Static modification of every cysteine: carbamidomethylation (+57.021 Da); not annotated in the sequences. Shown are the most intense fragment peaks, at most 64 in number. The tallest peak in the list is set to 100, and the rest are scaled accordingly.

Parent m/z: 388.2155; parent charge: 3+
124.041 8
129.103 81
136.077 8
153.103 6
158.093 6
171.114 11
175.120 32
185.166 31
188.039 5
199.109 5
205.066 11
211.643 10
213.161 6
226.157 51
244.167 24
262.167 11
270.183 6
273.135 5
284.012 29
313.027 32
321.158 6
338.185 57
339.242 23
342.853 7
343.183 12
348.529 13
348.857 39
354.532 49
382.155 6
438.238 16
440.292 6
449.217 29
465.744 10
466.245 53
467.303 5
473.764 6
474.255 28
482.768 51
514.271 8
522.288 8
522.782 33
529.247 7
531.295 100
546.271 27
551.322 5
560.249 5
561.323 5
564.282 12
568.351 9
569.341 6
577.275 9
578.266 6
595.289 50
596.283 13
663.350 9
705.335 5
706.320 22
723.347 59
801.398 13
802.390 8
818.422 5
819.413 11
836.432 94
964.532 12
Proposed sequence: TPKIQEQYR
Chance of being right: 99%
PTMs: none
Elemental formula: C51H83N15O16
Calculated monoisotopic mass: 1161.6142 Da
Bond coverage: 8 of 8
Protein: Ferrochelatase, mitochondrial (FECH, P22830)
Residues: 116-124
Measured neutral mass: 1161.625 Da
Order not shown by the fragments: none
Fragment assignments:
  175.12 y(1)+
  338.19 y(2)+
  466.25 y(3)+
  595.29 y(4)+
  723.35 y(5)+
  836.43 y(6)+
  964.53 y(7)+
  482.77 y(7)++
  531.30 y(8)++
  354.53 y(8)+++
  199.11 b(2)+
  440.29 b(4)+
  568.35 b(5)+
  158.09 y(1)-NH3+
  321.16 y(2)-NH3+
  449.22 y(3)-NH3+
  577.28 y(4)-H2O+
  578.27 y(4)-NH3+
  705.34 y(5)-H2O+
  706.32 y(5)-NH3+
  818.42 y(6)-H2O+
  819.41 y(6)-NH3+
  473.76 y(7)-H2O++
  474.26 y(7)-NH3++
  522.29 y(8)-H2O++
  522.78 y(8)-NH3++
  211.64 b(4)-H2O++
  551.32 b(5)-NH3+
  171.11 a(2)+
  226.16 internal-PK
  339.24 internal-PKI
  467.30 internal-PKIQ
  136.08 imm(Y)

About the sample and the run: Sample: Homo sapiens. Digestion was done with trypsin. How were the ions fragmented? By HCD.